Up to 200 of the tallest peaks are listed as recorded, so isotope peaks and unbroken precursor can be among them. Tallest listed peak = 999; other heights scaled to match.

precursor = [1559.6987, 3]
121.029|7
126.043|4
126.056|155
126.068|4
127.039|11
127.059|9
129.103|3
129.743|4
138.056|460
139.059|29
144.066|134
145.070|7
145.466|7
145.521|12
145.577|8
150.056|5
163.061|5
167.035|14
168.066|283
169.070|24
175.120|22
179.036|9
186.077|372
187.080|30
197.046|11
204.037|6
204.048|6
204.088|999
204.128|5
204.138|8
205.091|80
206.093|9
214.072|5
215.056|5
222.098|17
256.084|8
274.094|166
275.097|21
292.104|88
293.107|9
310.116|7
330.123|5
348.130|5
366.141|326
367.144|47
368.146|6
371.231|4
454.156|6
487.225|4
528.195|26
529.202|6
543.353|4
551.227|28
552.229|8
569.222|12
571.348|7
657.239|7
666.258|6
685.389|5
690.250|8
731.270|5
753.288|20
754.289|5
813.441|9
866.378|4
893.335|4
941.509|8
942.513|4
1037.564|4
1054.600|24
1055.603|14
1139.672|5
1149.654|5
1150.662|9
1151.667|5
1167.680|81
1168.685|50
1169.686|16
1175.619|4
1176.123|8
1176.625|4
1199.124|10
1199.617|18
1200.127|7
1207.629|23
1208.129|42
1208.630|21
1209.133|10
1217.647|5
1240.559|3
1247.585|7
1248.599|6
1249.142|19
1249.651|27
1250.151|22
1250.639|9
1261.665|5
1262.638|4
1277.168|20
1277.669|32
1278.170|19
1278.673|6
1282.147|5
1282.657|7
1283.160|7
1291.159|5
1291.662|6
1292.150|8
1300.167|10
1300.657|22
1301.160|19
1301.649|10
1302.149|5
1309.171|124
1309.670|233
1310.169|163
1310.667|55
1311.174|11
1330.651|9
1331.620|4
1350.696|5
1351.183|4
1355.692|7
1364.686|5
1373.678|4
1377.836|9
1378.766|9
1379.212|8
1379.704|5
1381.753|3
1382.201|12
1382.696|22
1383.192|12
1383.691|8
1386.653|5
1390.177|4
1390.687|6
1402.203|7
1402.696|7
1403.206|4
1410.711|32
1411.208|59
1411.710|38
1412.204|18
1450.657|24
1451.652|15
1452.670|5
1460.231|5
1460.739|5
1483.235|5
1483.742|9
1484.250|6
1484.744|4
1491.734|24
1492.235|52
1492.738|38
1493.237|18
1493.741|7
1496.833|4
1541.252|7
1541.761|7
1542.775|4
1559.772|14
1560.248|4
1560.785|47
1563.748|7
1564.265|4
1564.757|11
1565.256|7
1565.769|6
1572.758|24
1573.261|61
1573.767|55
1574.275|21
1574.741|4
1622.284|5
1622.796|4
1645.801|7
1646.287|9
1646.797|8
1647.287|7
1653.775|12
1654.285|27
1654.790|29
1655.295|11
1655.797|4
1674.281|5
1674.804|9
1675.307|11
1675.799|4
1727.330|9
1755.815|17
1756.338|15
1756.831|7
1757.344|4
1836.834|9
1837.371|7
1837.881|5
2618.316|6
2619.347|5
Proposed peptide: KIESINQQLLPLGNISDNM[+15.9949]DR carrying about 2263 Da of N-glycan of unsettled composition
Probability: 0.90
Observed mass: 4676.074 Da
Peak identities:
175.12	y(1)+
551.23	y(4)+
753.29	y(6)+
1054.60	b(9)+
1167.68	b(10)+
487.23	y(4)-CH4SO+
138.06	oxonium HexNAc fragment
144.07	oxonium HexNAc fragment
168.07	oxonium HexNAc-2H2O
186.08	oxonium HexNAc-H2O
204.09	oxonium HexNAc
274.09	oxonium NeuAc-H2O
292.10	oxonium NeuAc
366.14	oxonium HexHexNAc
528.20	oxonium Hex2HexNAc
1207.63	Y0++
1309.17	Y1++
1382.20	Y1+Fuc++
1410.71	Y2++
1491.73	Y3++
1572.76	Y4++
1653.78	Y5++
139.06	oxonium HexNAc fragment 13C
145.07	oxonium HexNAc fragment 13C
169.07	oxonium HexNAc-2H2O 13C
187.08	oxonium HexNAc-H2O 13C
205.09	oxonium HexNAc 13C
206.09	oxonium HexNAc 13C2
275.10	oxonium NeuAc-H2O 13C
293.11	oxonium NeuAc 13C
367.14	oxonium HexHexNAc 13C
368.15	oxonium HexHexNAc 13C2
529.20	oxonium Hex2HexNAc 13C
552.23	y(4)+ 13C
754.29	y(6)+ 13C
1055.60	b(9)+ 13C
1168.69	b(10)+ 13C
1169.69	b(10)+ 13C2
1208.13	Y0++ 13C
1208.63	Y0++ 13C2
1209.13	Y0++ 13C3
1309.67	Y1++ 13C
1310.17	Y1++ 13C2
1310.67	Y1++ 13C3
1382.70	Y1+Fuc++ 13C
1383.19	Y1+Fuc++ 13C2
1383.69	Y1+Fuc++ 13C3
1411.21	Y2++ 13C
1411.71	Y2++ 13C2
1412.20	Y2++ 13C3
1492.24	Y3++ 13C
1492.74	Y3++ 13C2
1493.24	Y3++ 13C3
1573.26	Y4++ 13C
1573.77	Y4++ 13C2
1574.28	Y4++ 13C3
1654.29	Y5++ 13C
1654.79	Y5++ 13C2
1655.30	Y5++ 13C3

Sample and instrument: The biological source of the sample is Homo sapiens. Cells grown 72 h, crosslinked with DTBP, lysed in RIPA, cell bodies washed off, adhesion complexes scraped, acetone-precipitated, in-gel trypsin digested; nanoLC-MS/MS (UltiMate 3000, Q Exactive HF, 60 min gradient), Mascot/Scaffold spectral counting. Experimental condition: material: integrin adhesion complexes from keratinocytes; time: 72 h culture; extract: DTBP-crosslinked integrin adhesion complex isolation, in-gel trypsin digestion. Protein cleavage by trypsin. These spectra were measured on Q Exactive HF.